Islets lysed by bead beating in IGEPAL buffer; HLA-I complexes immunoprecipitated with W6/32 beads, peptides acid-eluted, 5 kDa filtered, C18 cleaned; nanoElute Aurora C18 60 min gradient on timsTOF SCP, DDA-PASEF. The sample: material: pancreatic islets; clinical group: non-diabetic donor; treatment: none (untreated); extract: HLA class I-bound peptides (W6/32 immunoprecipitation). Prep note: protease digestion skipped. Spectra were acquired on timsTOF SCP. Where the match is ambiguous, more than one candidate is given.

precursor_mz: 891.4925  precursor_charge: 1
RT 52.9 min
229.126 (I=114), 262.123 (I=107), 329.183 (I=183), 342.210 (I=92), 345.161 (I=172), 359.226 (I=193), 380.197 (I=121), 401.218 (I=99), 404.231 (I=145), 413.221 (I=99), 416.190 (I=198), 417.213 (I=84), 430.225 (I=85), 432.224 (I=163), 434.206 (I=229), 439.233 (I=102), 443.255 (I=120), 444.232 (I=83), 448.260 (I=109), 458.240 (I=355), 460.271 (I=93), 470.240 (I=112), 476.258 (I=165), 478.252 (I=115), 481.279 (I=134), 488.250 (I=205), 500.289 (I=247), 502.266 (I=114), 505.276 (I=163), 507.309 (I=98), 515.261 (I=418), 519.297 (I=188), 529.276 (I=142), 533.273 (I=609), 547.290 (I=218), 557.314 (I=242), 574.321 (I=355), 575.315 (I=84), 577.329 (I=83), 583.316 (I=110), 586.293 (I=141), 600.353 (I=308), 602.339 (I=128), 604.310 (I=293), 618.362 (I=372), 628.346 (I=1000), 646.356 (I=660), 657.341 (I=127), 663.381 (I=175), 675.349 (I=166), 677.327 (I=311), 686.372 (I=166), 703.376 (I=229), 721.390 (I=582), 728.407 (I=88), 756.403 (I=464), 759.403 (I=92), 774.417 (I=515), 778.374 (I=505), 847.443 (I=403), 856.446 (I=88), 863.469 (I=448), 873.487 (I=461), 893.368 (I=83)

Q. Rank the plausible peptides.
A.
#1 AVFGGTLQV (99%)

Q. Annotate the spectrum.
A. 359.226 y3 | 574.321 y6 | 721.390 y7 | 432.224 b5 | 533.273 b6 | 646.356 b7 | 774.417 b8 | 443.255 y4-NH3 | 703.376 y7-H2O | 515.261 b6-H2O | 628.346 b7-H2O | 756.403 b8-H2O | 404.231 a5 | 505.276 a6 | 618.362 a7 | 873.487 prec-H2O | 262.123 internal FGG | 329.183 internal GGTL | 575.315 y6 13C

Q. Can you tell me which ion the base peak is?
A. m/z 628.346 = b7-H2O; the first 7 residues (AVFGGTL), charge 1+ after loss of water.

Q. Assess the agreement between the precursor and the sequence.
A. -1.1 ppm, based on a calculated m/z of 891.4934.

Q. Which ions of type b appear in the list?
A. b5, b6, b7 and b8.